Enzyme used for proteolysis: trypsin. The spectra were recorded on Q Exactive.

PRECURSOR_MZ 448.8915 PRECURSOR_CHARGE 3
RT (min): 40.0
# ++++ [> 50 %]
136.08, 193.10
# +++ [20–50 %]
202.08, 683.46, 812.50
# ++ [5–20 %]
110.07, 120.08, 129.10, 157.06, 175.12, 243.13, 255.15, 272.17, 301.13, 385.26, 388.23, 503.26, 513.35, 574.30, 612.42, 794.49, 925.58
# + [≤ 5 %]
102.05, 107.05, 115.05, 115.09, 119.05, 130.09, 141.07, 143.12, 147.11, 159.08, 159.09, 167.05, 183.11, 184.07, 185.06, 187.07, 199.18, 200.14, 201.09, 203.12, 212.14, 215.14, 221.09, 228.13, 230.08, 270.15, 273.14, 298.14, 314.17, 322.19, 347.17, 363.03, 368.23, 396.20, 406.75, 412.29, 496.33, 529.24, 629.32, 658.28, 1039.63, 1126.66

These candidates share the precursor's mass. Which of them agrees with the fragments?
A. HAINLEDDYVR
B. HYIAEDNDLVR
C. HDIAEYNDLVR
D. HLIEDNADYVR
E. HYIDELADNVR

E

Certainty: firm, 99%
Fragment assignments: 102.05 = immonium E | 110.07 = immonium H | 136.08 = immonium Y | 175.12 = y(1) | 273.14 = a(2) | 301.13 = b(2) | 314.17 = internal ELA | 388.23 = y(3) | 396.20 = b(3)-H2O | 503.26 = y(4) | 529.24 = b(4) | 574.30 = y(5) | 658.28 = b(5)
Probable co-eluting peptide: GYSNLEAVKLPR [z=3] - 221.09 = b(2) | 272.17 = y(2) | 385.26 = y(3) | 513.35 = y(4) | 612.42 = y(5) | 683.46 = y(6) | 812.50 = y(7) | 925.58 = y(8) | 1039.63 = y(9) | 1126.66 = y(10)